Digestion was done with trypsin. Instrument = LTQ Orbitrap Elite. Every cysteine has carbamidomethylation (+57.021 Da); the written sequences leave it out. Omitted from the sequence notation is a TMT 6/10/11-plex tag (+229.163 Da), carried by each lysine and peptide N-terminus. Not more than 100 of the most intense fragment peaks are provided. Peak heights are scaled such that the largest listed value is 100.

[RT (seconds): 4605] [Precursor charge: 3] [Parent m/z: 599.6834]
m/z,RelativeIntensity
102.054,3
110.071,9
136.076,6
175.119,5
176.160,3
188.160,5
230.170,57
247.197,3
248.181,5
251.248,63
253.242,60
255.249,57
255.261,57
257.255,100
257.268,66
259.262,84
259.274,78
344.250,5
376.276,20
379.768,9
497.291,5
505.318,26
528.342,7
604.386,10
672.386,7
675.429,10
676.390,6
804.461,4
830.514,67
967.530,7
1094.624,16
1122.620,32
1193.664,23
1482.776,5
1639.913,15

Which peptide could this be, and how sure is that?
KGADYEAVEK, probability 0.99

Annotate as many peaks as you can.
102.054  E immonium
136.076  Y immonium
230.170  tag ion
376.276  y1
497.291  b5^2+
505.318  y2
604.386  y3
675.429  y4
804.461  y5
830.514  b4
967.530  y6
1094.624  a6
1122.620  b6
1193.664  b7